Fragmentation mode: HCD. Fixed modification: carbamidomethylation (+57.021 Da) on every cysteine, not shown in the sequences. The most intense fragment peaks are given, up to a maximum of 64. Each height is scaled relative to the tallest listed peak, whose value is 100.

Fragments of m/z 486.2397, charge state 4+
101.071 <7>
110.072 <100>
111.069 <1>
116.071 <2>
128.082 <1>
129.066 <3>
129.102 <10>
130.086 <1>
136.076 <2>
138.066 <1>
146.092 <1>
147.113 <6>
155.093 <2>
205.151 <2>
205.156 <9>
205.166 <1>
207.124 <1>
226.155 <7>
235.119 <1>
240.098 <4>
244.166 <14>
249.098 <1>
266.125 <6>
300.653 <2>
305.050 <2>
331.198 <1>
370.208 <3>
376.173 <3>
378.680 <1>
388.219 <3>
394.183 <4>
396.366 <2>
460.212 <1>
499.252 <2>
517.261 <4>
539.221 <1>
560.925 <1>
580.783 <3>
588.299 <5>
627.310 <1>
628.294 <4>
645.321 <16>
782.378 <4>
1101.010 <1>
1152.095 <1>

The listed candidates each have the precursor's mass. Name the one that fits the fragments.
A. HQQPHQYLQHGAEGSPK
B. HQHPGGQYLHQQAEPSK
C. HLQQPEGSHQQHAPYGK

A fits best.

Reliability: confident, 99%
Fragment matches: imm. Q 101.071; imm. H 110.072; GA internal 129.066; y1-H2O 129.102; y1-NH3 130.086; imm. Y 136.076; y1 147.113; PH-CO internal 207.124; y2-H2O 226.155; PH internal 235.119; y2 244.166; b2-NH3 249.098; b2 266.125; y3 331.198; y4-H2O 370.208; b3-H2O 376.173; b6^2+ 378.680; y4 388.219; b3 394.183; b7^2+ 460.212; y5-H2O 499.252; y5 517.261; b9^2+ 580.783; y6 588.299; y7-H2O 627.310; b5 628.294; y7 645.321; y8 782.378